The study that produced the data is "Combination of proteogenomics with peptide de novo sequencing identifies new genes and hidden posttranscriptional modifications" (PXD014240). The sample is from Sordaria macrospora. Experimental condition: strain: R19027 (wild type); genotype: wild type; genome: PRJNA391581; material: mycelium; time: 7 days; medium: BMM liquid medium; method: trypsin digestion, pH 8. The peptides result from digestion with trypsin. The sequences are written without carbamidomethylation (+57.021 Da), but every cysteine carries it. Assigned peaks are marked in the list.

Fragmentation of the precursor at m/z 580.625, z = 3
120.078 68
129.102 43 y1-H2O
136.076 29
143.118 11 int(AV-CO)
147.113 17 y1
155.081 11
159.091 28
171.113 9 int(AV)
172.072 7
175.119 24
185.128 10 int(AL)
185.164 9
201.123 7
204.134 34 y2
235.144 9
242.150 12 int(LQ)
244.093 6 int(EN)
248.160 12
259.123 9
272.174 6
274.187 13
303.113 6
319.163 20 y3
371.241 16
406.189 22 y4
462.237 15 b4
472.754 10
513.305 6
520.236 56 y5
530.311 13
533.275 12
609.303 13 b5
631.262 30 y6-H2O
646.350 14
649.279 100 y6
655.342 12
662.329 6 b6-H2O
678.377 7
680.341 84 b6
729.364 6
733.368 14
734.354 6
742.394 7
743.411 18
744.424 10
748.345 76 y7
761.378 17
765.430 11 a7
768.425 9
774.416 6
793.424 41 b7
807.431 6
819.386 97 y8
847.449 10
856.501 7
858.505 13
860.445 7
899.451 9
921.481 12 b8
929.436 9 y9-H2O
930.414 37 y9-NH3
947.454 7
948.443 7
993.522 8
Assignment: FGKEFALQAVENSDGK - high
PTMs: none; Formula: C77H118N20O26; Share of listed intensity explained: 61%; Cleavages seen: 12 of 15; Protein match: DUF292-domain-containing protein (SMACR_01828, A0A8S9A2Z4); Observed mass: 1738.853 Da; Stretches of unproven order: F1-E4